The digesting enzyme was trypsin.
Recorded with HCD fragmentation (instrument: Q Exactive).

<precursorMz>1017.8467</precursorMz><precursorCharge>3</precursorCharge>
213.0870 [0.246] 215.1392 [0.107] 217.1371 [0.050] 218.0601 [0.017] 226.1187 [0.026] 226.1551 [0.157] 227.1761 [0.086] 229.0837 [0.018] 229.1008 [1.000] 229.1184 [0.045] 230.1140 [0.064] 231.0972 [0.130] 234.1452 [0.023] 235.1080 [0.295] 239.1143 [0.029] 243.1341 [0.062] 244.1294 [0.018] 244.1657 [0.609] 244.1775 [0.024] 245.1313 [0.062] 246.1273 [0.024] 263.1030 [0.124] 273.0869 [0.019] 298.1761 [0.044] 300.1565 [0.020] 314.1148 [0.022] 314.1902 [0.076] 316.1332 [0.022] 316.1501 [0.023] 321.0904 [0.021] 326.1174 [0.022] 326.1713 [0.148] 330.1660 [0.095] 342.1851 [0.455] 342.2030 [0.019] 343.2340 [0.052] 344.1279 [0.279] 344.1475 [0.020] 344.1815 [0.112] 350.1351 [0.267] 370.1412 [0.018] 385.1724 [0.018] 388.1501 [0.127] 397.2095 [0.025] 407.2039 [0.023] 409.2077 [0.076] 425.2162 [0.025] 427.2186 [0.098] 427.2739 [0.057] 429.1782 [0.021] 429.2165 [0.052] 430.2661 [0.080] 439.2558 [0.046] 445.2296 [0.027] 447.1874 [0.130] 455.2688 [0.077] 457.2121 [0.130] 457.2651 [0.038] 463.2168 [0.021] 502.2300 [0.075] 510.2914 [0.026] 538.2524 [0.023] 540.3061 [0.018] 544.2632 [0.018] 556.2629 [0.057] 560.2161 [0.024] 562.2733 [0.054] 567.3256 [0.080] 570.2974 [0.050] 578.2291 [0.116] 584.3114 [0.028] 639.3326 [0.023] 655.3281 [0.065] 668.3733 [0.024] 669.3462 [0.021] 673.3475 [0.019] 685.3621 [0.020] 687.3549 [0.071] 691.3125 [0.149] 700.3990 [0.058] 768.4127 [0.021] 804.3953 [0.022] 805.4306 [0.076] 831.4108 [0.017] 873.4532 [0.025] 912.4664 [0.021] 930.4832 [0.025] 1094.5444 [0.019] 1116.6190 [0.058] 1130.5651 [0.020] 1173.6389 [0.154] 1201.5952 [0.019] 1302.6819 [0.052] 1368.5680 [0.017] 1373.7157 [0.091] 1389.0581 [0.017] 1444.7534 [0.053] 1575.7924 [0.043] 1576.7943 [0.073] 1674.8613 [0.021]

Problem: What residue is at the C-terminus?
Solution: Lysine, written K.

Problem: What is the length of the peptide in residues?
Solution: Peptide length = 28 residues.

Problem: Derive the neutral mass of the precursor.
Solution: The value is 3050.518 Da, the product of (m/z − 1.00728) and 3.

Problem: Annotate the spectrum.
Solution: 244.1657: y2 +PK | 343.2340: y3 +V | 430.2661: y4 +S | 567.3256: y5 +H | 668.3733: y6 +T | 805.4306: y7 +H | 1116.6190: y10 +PTL | 1173.6389: y11 +G | 1302.6819: y12 +E | 1373.7157: y13 +A | 1444.7534: y14 +A | 1575.7924: y15 +M | 1674.8613: y16 +V | 235.1080: b2 +SF | 350.1351: b3 +D | 447.1874: b4 +P | 578.2291: b5 +M | 691.3125: b6 +I | 804.3953: b7 +I | 226.1551: y2-H2O | 429.1782: b4-H2O | 560.2161: b5-H2O | 326.1713: internal-IET-H2O | 330.1660: internal-TEV | 342.1851: internal-PMI | 344.1279: internal-DPM | 344.1815: internal-IET | 385.1724: internal-EGPT | 425.2162: internal-THSV | 445.2296: internal-ETLT | 455.2688: internal-PMII | 457.2121: internal-DPMI | 457.2651: internal-IIET | 584.3114: internal-PMIIE | 685.3621: internal-PMIIET | 687.3549: internal-PTLHTH | 1576.7943: y15 M+1

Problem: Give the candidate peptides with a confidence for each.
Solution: SFDPMIIETLTEVMAAEGPTLHTHSVPK
Reliability: very high

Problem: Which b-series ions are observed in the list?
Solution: b2, b3, b4, b5, b6 and b7.

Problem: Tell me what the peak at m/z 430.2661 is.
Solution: The peak at m/z 430.2661 is assigned to y4, which represents the last 4 residues (SVPK), charge 1+.

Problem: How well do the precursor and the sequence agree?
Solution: +2.9 ppm, based on a calculated m/z of 1017.8437.

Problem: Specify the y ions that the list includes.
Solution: y2, y3, y4, y5, y6, y7, y10, y11, y12, y13, y14, y15 and y16.